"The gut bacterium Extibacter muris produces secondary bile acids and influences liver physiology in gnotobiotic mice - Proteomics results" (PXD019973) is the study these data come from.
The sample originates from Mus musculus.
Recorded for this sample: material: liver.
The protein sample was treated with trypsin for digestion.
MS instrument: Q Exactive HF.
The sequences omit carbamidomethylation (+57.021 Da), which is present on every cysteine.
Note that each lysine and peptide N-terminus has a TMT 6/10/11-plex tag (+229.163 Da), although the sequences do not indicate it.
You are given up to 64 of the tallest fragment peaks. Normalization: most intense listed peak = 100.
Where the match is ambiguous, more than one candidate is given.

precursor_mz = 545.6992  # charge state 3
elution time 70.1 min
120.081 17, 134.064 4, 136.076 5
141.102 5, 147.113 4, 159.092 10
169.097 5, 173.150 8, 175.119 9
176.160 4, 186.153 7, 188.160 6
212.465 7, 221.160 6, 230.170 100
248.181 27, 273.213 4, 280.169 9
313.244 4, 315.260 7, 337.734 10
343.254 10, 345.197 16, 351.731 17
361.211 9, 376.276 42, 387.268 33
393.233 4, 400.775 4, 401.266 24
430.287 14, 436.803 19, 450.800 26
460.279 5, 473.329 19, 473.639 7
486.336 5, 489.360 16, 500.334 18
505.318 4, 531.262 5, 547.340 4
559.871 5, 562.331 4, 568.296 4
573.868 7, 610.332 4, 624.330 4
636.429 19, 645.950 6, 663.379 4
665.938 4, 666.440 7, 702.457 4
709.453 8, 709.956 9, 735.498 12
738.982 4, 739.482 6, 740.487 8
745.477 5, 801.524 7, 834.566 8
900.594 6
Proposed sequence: DKVVVFLK, almost certain
Modifications: only the fixed ones; Chemical formula: C70[13C]12H138N13[15N]3O17; Calculated mass: 1634.0739 Da; Mass error: +1.1 ppm; Matched intensity: 49%; Backbone bonds with an ion: 7 of 7; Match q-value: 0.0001; Observed mass: 1634.076 Da
Explained peaks:
y1	376.276
y2	489.360
y3	636.429
y4	735.498
y5	834.566
y7++	645.950
b1	345.197
b2	702.457
b2++	351.731
b3	801.524
b3++	401.266
b4	900.594
b4++	450.800
b5++	500.334
b6++	573.868
F immonium	120.081
whole tag	230.170